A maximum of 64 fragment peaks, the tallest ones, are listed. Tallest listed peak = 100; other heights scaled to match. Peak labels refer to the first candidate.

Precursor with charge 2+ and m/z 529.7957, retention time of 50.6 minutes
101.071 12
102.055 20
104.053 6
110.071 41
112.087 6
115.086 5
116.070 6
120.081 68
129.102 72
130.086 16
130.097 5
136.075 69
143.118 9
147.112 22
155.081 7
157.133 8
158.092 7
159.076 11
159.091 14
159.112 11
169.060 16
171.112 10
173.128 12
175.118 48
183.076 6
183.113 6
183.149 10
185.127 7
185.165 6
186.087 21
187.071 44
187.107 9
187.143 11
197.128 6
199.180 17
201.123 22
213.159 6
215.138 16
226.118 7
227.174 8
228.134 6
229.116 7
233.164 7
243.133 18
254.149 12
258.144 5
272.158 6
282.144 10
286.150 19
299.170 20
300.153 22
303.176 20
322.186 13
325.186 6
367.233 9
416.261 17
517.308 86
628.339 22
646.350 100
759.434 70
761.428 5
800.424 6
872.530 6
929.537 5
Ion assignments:
y5 646.350
y4 517.308
y6 759.434
y1 175.118
b2 187.071
y5-18 628.339
b3 300.153
a1 102.055
y2 303.176
y2-17 286.150
int(LE) 243.133
int(LL-28) 199.180
y3 416.261
b2-18 169.060
int(TI) 215.138
immonium Q 101.071
int(TI-28) 187.143
a2 159.076
int(GL) 171.112
b3-18 282.144
int(GL-28) 143.118
int(LL) 227.174
y1-17 158.092
int(TI-18) 197.128
immonium R-17 112.087
a3 272.158
y8 929.537
Peptide call: EGLLETIQR (99%)
Mods: none
Chemical formula: C45H79N13O16
Monoisotopic mass: 1057.5768 Da
Mass error: +0.1 ppm
Share of listed intensity explained: 53%
Bond coverage: 8 of 8
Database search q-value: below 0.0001
Neutral mass: 1057.577 Da

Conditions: This sample is of Drosophila melanogaster origin. Digest: trypsin. The fragmentation method was HCD, and the measurements were made on Q Exactive.